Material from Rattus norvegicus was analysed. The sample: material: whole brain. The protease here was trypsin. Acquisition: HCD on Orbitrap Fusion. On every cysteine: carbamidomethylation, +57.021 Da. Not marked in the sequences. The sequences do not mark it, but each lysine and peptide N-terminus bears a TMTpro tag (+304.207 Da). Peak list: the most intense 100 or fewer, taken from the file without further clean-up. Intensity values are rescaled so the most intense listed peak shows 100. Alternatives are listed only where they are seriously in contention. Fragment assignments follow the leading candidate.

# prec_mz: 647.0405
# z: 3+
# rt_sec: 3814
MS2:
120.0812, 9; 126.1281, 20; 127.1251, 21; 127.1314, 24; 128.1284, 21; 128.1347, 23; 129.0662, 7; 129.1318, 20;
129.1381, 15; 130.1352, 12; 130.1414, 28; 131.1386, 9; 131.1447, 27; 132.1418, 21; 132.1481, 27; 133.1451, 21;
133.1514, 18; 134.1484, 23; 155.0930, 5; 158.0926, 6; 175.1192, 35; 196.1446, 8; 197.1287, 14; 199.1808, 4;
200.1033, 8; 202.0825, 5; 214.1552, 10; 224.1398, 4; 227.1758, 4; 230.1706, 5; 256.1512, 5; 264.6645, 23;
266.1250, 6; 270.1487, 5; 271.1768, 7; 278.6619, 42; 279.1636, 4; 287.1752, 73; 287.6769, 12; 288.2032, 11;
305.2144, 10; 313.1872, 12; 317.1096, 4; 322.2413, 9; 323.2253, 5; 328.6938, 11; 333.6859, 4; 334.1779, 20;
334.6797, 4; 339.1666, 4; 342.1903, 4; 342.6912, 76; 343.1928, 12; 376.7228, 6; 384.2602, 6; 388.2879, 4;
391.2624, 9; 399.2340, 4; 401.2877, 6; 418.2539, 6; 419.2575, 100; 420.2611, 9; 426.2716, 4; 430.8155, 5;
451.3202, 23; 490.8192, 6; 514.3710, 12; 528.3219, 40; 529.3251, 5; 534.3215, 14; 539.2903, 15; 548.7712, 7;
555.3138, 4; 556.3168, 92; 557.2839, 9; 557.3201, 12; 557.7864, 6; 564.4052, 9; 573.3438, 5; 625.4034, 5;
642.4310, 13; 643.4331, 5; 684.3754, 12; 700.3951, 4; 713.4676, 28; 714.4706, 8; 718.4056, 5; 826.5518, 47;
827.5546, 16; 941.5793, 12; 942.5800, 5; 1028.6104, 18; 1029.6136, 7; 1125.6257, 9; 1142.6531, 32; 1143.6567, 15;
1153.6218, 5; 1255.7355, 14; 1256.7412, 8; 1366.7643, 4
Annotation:
126.1281 → reporter
127.1251 → reporter
127.1314 → reporter
128.1284 → reporter
128.1347 → reporter
129.1318 → reporter
129.1381 → reporter
130.1352 → reporter
130.1414 → reporter
131.1386 → reporter
131.1447 → reporter
132.1418 → reporter
132.1481 → reporter
133.1451 → reporter
133.1514 → reporter
134.1484 → reporter
158.0926 → y1-NH3
175.1192 → y1
199.1808 → int LL-CO
200.1033 → int AQ
202.0825 → int NS
227.1758 → int LL
266.1250 → int HQ
270.1487 → b2-NH3++
271.1768 → y2-NH3
278.6619 → b2++
279.1636 → b2++ isotope
288.2032 → y2
305.2144 → whole tag
313.1872 → int LAQ
317.1096 → int NSD
333.6859 → b3-H2O++
334.1779 → b3-NH3++
334.6797 → b3-NH3++ isotope
342.6912 → b3++
343.1928 → b3++ isotope
384.2602 → y3-NH3
391.2624 → a1
399.2340 → b4++
401.2877 → y3
419.2575 → b1
420.2611 → b1 isotope
426.2716 → int LAQL
514.3710 → y4
528.3219 → a2
529.3251 → a2 isotope
539.2903 → b2-NH3
548.7712 → b7-NH3++
556.3168 → b2
557.2839 → b7++
557.3201 → b2 isotope
557.7864 → b7++ isotope
625.4034 → y5-NH3
642.4310 → y5
643.4331 → y5 isotope
684.3754 → b3
713.4676 → y6
714.4706 → y6 isotope
826.5518 → y7
827.5546 → y7 isotope
941.5793 → y8
942.5800 → y8 isotope
1028.6104 → y9
1029.6136 → y9 isotope
1125.6257 → y10-NH3
1142.6531 → y10
1143.6567 → y10 isotope
1255.7355 → y11
1256.7412 → y11 isotope
1366.7643 → y12-NH3
Proposed sequence: NHQINSDLAQLLLR (confidence 0.99)
Molecular formula: C78[13C]7H144N24[15N]2O25
Calculated monoisotopic mass: 1938.0971 Da
Mass error: +1.3 ppm
Cleavages seen: 13 of 13
From protein: Gamma-tubulin complex component (Tubgcp4, A6HPM6)
Measured neutral mass: 1938.100 Da